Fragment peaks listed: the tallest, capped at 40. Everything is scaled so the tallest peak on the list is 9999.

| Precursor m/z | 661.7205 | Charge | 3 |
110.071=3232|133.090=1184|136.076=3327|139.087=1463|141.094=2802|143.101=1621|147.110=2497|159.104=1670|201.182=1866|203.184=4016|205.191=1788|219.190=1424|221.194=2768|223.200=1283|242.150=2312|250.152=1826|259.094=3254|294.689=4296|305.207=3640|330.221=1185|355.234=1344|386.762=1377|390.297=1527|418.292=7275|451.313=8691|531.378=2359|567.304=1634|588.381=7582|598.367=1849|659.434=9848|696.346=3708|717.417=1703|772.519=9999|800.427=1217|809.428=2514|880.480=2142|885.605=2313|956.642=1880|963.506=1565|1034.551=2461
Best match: [iTRAQ8plex]-ILGALIAM[Oxidation]YEHK[iTRAQ8plex], confident
Precursor error: -4.4 ppm
Bond coverage: 10 of 11
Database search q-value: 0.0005
Observed mass: 1982.140 Da
Peak labels: 110.071 (immonium H), 136.076 (immonium Y), 242.150 (LGA internal), 294.689 (y2^2), 355.234 (LGAL internal), 390.297 (a1), 418.292 (b1), 451.313 (y1), 531.378 (b2), 588.381 (y2), 659.434 (b4), 717.417 (y3), 772.519 (b5), 880.480 (y4), 885.605 (b6), 956.642 (b7), 1034.551 (y6-CH4SO)

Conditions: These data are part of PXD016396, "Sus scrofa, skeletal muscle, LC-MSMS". In terms of species, the sample is from Sus scrofa domesticus. Recorded for this sample: run type: fraction series; strain: Duroc x Landrace x Large White crossbred; material: longissimus dorsi skeletal muscle; multiplexed diets: control (1.31% lysine), lysine deficiency (0.83% lysine), lysine rescue, pooled reference; fraction: 12. Protein cleavage by trypsin. Instrument: Orbitrap Fusion, HCD.